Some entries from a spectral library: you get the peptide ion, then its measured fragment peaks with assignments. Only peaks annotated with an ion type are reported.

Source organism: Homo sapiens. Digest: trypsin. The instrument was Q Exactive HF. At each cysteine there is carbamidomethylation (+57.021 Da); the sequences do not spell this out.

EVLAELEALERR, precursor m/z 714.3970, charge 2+
(175.12 628) [y1]
(185.13 98) [int LA]
(201.12 556) [a2]
(229.12 540) [b2]
(314.17 190) [int LAE]
(324.19 116) [b3-H2O]
(331.22 398) [y2]
(342.20 261) [b3]
(443.76 263) [y7(2+)]
(543.80 102) [y9(2+)]
(600.34 317) [y10(2+)]
(627.36 155) [y5-NH3]
(644.39 83) [y5]
(649.87 257) [y11(2+)]
(705.39 1000) [p-H2O(2+)]
(756.41 115) [y6-NH3]
(869.47 145) [y7-NH3]
(886.51 165) [y7]
(998.52 136) [y8-NH3]
(1069.56 173) [y9-NH3]
(1086.58 139) [y9]
(1182.65 171) [y10-NH3]
(1253.66 133) [b11]
Probability correct: 0.99

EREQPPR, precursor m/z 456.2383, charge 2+
(101.07 70) [imm. Q]
(102.06 107) [a1]
(112.09 147) [imm. R-NH3]
(157.11 39) [y1-H2O]
(158.09 93) [y1-NH3]
(175.12 557) [y1]
(226.12 72) [int QP]
(255.14 240) [y2-NH3]
(263.12 42) [b4-H2O(2+)]
(268.14 55) [b2-H2O]
(269.12 247) [b2-NH3]
(272.13 61) [b4(2+)]
(272.17 119) [y2]
(286.15 176) [b2]
(320.66 50) [b5(2+)]
(351.21 69) [y3-H2O]
(352.20 297) [y3-NH3]
(369.22 833) [y3]
(383.20 183) [y6-NH3(2+)]
(387.20 101) [a3]
(391.72 937) [y6(2+)]
(397.18 131) [b3-H2O]
(398.17 60) [b3-NH3]
(414.21 80) [int REQ]
(415.19 201) [b3]
(447.23 1000) [p-H2O(2+)]
(479.27 59) [y4-H2O]
(480.26 78) [y4-NH3]
(497.28 273) [y4]
(515.26 154) [a4]
(525.24 137) [b4-H2O]
(526.23 68) [b4-NH3]
(543.25 707) [b4]
(608.31 101) [y5-H2O]
(609.30 44) [y5-NH3]
(626.33 422) [y5]
(640.30 74) [b5]
(737.36 100) [b6]
(765.40 43) [y6-NH3]
Probability correct: 0.99

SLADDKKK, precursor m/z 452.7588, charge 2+
(129.10 678) [y1-H2O]
(130.09 77) [y1-NH3]
(147.11 77) [y1]
(173.13 1000) [a2]
(201.12 185) [b2]
(244.13 54) [int DK]
(275.21 52) [y2]
(352.70 100) [y6(2+)]
(633.36 48) [y5]
(704.39 417) [y6]
Probability correct: 0.95

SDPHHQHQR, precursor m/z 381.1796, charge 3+
(101.07 40) [imm. Q]
(110.07 1000) [imm. H]
(175.07 413) [a2]
(175.12 450) [y1]
(203.07 255) [b2]
(207.12 159) [int PH-CO]
(220.62 131) [y3(2+)]
(235.12 876) [int PH]
(266.12 112) [int HQ]
(275.13 170) [int HH]
(276.14 74) [y4-NH3(2+)]
(281.48 125) [y6(3+)]
(286.15 68) [y2-NH3]
(303.18 202) [y2]
(313.83 388) [y7(3+)]
(344.67 44) [y5-NH3(2+)]
(353.18 687) [y5(2+)]
(372.18 112) [int PHH]
(413.20 81) [y6-NH3(2+)]
(421.71 836) [y6(2+)]
(423.21 30) [y3-NH3]
(470.24 324) [y7(2+)]
(551.27 106) [y4-NH3]
(568.30 447) [y4]
(688.33 44) [y5-NH3]
(705.35 932) [y5]
(842.40 46) [y6]
Probability correct: 0.99